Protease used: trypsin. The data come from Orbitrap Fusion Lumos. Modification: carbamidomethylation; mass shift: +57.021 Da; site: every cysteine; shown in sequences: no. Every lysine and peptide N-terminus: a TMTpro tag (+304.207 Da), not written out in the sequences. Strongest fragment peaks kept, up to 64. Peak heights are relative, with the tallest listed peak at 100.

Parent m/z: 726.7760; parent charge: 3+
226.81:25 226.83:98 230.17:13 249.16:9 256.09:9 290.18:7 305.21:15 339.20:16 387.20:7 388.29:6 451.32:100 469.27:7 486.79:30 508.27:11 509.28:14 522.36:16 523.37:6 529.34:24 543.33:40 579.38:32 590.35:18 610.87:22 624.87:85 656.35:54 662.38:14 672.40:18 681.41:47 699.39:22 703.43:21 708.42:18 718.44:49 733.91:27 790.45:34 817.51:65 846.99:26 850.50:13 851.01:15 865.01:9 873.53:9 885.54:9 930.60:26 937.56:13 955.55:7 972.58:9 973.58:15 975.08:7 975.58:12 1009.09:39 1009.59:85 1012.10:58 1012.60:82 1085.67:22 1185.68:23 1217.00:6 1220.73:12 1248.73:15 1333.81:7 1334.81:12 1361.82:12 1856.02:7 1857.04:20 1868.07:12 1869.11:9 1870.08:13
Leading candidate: ERVPVSIYLVN(-nh3)GIK - 70%
Labelled peaks:
226.81 25 unassigned
226.83 98 unassigned
230.17 13 unassigned
249.16 9 unassigned
256.09 9 unassigned
290.18 7 unassigned
305.21 15 tag ion
339.20 16 unassigned
387.20 7 unassigned
388.29 6 unassigned
451.32 100 y_1
469.27 7 unassigned
486.79 30 b_6++
508.27 11 unassigned
509.28 14 unassigned
522.36 16 unassigned
523.37 6 unassigned
529.34 24 unassigned
543.33 40 b_7++
579.38 32 unassigned
590.35 18 unassigned
610.87 22 unassigned
624.87 85 b_8++
656.35 54 unassigned
662.38 14 unassigned
672.40 18 b_3-NH3
681.41 47 b_9++
699.39 22 unassigned
703.43 21 unassigned
708.42 18 unassigned
718.44 49 y_4
733.91 27 unassigned
790.45 34 unassigned
817.51 65 y_5
846.99 26 unassigned
850.50 13 unassigned
851.01 15 unassigned
865.01 9 unassigned
873.53 9 unassigned
885.54 9 b_5
930.60 26 y_6
937.56 13 unassigned
955.55 7 b_6-NH3
972.58 9 b_6
973.58 15 unassigned
975.08 7 unassigned
975.58 12 unassigned
1009.09 39 unassigned
1009.59 85 unassigned
1012.10 58 unassigned
1012.60 82 unassigned
1085.67 22 b_7
1185.68 23 unassigned
1217.00 6 unassigned
1220.73 12 a_8
1248.73 15 b_8
1333.81 7 a_9
1334.81 12 unassigned
1361.82 12 b_9
1856.02 7 unassigned
1857.04 20 unassigned
1868.07 12 unassigned
1869.11 9 unassigned
1870.08 13 unassigned